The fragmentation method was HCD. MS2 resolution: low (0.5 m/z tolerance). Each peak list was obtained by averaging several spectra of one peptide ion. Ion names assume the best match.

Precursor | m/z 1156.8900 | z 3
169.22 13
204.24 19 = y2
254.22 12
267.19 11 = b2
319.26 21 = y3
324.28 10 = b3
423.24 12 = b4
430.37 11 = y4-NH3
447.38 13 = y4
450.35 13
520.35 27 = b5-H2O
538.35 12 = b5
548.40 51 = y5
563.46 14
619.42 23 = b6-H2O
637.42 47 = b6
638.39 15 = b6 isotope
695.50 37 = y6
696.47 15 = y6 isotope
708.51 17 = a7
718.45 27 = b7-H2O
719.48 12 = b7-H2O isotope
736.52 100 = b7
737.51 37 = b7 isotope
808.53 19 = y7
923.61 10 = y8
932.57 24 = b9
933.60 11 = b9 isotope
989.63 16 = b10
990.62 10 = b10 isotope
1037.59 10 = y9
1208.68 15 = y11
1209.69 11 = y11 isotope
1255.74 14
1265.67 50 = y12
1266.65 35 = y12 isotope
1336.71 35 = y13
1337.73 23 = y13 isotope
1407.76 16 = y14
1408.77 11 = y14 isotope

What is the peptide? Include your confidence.
EHGVDVVPVGPVLSFLDDDAAAGGNNDLFTQDGK
Certainty: 0.99

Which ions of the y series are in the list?
y2, y3, y4, y5, y6, y7, y8, y9, y11, y12, y13 and y14.

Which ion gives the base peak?
m/z 736.52 is labelled b7, which refers to the first 7 residues (EHGVDVV), charge 1+.